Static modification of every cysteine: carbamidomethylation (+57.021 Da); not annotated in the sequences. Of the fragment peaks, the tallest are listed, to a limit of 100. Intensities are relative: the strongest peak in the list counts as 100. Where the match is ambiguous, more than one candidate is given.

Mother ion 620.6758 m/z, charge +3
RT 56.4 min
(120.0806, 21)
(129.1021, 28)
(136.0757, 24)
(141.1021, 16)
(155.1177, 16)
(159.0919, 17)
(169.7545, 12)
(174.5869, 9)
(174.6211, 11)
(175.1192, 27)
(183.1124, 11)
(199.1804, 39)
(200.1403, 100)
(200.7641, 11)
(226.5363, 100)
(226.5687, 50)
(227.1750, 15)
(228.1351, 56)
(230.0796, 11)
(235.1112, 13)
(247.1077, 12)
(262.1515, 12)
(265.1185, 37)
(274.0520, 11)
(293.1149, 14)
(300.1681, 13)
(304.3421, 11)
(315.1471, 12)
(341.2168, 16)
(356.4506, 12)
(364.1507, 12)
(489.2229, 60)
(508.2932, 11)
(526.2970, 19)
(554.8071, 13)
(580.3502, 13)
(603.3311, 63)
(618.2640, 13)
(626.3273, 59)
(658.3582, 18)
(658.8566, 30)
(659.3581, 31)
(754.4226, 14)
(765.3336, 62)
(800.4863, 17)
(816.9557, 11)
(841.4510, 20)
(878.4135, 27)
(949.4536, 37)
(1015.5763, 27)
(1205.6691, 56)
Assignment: NILWQPGPLSKPPQER
Confidence: very strong
Other candidates: -
Mods: none
Calculated mass: 1859.0054 Da
Mass error: +0.1 ppm
Explained intensity: 42%
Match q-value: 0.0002
Source protein: Protein kinase domain-containing protein (FOMPIDRAFT_1116483, S8FPT0)
Position in protein: 679-694
Precursor neutral mass: 1859.006 Da
Assigned peaks: 175.1192 (y1), 626.3273 (y5), 754.4226 (y6), 841.4510 (y7), 526.2970 (y9²⁺), 554.8071 (y10²⁺), 1205.6691 (y11), 603.3311 (y11²⁺), 816.9557 (y14²⁺), 228.1351 (b2), 341.2168 (b3), 658.3582 (y12-H2O²⁺), 658.8566 (y12-NH3²⁺), 200.1403 (a2), 580.3502 (int. PGPLSK), 159.0919 (imm W), 659.3581 (y12-NH3²⁺ iso1)
Likely interfering peptide: EYALFEPGCR (2+), giving 293.1149 (b2), 364.1507 (b3), 489.2229 (y4), 618.2640 (y5), 765.3336 (y6), 949.4536 (y8)

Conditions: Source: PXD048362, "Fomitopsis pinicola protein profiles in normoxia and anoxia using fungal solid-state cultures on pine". Origin (species): Fomitopsis pinicola. Protein digestion was performed with trypsin. The peptides were measured on Orbitrap Exploris 480.